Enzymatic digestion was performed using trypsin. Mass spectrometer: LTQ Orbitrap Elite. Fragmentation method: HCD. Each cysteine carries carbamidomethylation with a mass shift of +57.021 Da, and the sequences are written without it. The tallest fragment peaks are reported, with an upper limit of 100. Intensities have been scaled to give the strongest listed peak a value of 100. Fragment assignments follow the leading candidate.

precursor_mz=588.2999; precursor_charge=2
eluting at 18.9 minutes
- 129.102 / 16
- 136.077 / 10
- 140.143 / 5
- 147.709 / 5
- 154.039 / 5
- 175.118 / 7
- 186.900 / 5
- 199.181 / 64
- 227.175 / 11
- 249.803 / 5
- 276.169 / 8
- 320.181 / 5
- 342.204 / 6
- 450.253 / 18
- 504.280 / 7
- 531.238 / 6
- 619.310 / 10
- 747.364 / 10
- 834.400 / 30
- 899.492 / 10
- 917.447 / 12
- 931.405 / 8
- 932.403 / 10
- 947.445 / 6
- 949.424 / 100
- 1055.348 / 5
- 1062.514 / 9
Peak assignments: y1 (175.118), a2 (199.181), b2 (227.175), y2 (276.169), b3 (342.204), y4 (504.280), y5 (619.310), y6 (747.364), y7 (834.400), y8-H2O (931.405), y8-NH3 (932.403), y8 (949.424), y9 (1062.514)
Best candidate: LIDSQDVETR [almost certain, 99%]
Modifications: none
Calculated mass: 1174.5830 Da
Residues whose order the peaks leave open: V7-E8